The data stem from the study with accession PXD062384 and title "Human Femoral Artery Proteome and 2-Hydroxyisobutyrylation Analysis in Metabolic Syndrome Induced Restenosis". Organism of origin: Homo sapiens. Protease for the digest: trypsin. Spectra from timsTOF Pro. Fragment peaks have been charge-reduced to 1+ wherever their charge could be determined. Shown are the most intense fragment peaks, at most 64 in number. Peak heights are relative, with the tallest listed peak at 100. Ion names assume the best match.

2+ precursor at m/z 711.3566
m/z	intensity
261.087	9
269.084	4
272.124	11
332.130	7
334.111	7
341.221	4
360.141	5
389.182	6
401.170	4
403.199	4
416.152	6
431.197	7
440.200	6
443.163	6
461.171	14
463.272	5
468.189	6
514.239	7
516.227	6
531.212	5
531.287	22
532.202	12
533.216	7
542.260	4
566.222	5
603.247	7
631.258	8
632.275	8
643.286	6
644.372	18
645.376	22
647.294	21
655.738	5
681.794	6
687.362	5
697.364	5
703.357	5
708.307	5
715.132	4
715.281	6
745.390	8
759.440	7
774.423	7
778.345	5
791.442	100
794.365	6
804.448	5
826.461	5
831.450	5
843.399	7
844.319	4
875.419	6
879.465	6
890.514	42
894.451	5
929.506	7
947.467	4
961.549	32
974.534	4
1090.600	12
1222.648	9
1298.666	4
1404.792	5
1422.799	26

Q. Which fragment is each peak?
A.
y4 531.287
y5 +L 644.372
y6 +F 791.442
y7 +V 890.514
y8 +A 961.549
y9 +E 1090.600
b3 +AEM 332.130
b4 +E 461.171
b5 +A 532.202
b7 +VF 778.345
y6-NH3 774.423
b4-H2O 443.163
int. MEAV 431.197

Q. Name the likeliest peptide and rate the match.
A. AEMEAVFLENLR
Confidence: firm, 99%

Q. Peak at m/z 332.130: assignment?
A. What appears at m/z 332.130 is b3, namely the first 3 residues (AEM), charge 1+.

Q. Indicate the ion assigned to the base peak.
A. Ion y6 is the peak at m/z 791.442: the last 6 residues (FLENLR), charge 1+.

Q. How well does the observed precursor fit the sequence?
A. By calculation the m/z is 711.3583, which means an error of -2.4 ppm.